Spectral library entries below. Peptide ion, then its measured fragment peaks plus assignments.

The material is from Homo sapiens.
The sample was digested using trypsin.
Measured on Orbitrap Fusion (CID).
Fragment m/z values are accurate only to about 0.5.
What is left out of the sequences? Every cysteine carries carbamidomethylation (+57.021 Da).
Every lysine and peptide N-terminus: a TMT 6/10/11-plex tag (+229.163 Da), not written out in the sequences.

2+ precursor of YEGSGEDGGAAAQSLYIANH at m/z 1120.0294
454.07[275] [y4]
522.29[326] [b2]
576.67[306]
612.48[473]
628.23[292] [y13-18^2 or y13-17^2]
732.99[402]
755.31[403]
817.37[373] [y7]
852.33[318] [b6]
853.29[353]
875.26[323]
904.24[341]
957.87[449]
961.47[298]
967.35[871] [b7]
968.33[737]
1005.93[295]
1011.42[316]
1012.30[484]
1025.62[295]
1041.60[285]
1046.75[284]
1056.40[365]
1066.26[430]
1081.35[336] [b9]
1087.54[378] [y10]
1089.53[508]
1097.88[532]
1102.32[531]
1103.31[321]
1111.65[695]
1143.77[318]
1149.16[289]
1152.15[311]
1153.31[372]
1156.56[273]
1223.50[510] [b11]
1224.56[416] [b11+i]
1234.63[294]
1238.54[272]
1244.39[419]
1245.43[361]
1246.41[299]
1272.57[591] [y13]
1273.65[1000]
1274.97[292]
1294.59[518] [b12]
1295.55[520] [b12+i]
1303.22[308]
1403.54[338]
1422.64[426] [b13]
1423.67[542]
1505.05[294]
1509.04[427]
1516.94[298]
1517.86[321]
1622.83[378] [b15]
1623.71[422] [b15+i]
1718.69[324]
1785.62[426]
1786.72[799]
1898.93[330] [b17]
1899.91[615]
1970.82[563]
Certainty: 0.99